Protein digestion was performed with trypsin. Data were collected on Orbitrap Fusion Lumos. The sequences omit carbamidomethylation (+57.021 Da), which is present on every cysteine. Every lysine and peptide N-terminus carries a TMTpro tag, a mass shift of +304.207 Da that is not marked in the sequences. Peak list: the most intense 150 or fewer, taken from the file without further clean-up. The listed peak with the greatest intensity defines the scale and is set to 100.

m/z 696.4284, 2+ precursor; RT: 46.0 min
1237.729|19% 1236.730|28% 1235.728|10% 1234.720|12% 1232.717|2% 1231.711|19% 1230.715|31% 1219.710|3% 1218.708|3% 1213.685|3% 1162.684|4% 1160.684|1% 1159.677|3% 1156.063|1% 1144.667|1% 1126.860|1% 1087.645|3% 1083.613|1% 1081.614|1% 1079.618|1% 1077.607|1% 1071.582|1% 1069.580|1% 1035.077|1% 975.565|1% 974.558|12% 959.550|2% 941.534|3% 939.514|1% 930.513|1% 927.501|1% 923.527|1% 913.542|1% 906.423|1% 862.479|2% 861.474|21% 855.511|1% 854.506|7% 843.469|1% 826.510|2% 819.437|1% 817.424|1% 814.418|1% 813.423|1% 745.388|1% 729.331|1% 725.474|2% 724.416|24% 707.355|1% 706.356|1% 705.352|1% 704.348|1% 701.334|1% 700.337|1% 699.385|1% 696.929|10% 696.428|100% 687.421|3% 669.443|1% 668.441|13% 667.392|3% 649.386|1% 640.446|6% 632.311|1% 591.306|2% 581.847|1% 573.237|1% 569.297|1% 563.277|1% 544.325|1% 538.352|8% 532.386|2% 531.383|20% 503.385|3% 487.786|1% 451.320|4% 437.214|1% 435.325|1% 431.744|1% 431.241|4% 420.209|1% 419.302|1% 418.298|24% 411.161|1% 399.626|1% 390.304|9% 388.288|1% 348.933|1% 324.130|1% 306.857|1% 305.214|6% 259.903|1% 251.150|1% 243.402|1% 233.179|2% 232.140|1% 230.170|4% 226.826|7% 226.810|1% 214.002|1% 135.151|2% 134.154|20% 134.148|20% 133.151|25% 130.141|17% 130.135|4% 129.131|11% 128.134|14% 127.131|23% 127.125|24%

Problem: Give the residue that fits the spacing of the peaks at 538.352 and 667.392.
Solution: The gap is 129.040, which matches glutamate (E), residue mass 129.043.

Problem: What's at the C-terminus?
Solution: K, that is, lysine.

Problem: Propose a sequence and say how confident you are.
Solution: LLHGESK, 99%

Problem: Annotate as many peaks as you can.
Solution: {"127.125": "reporter", "127.131": "reporter", "128.134": "reporter", "129.131": "reporter", "130.135": "reporter", "130.141": "reporter", "133.151": "reporter", "134.148": "reporter", "134.154": "reporter", "135.151": "reporter", "251.150": "LH internal", "305.214": "whole tag", "324.130": "HGE internal", "390.304": "a1", "411.161": "HGES internal", "418.298": "b1", "419.302": "b1 iso1", "431.241": "y5^2+", "431.744": "y5^2+ iso1", "437.214": "LHGE internal", "451.320": "y1", "487.786": "y6^2+", "503.385": "a2", "531.383": "b2", "532.386": "b2 iso1", "538.352": "y2", "640.446": "a3", "649.386": "y3-H2O", "667.392": "y3", "668.441": "b3", "669.443": "b3 iso1", "687.421": "precursor-H2O^2+", "696.428": "precursor^2+", "696.929": "precursor^2+ iso1", "724.416": "y4", "826.510": "a5", "843.469": "y5-H2O", "854.506": "b5", "855.511": "b5 iso1", "861.474": "y5", "862.479": "y5 iso1", "913.542": "a6", "923.527": "b6-H2O", "941.534": "b6", "974.558": "y6", "975.565": "y6 iso1"}

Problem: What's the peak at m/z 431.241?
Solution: The peak at m/z 431.241 belongs to y5^2+, i.e. the last 5 residues (HGESK), charge 2+.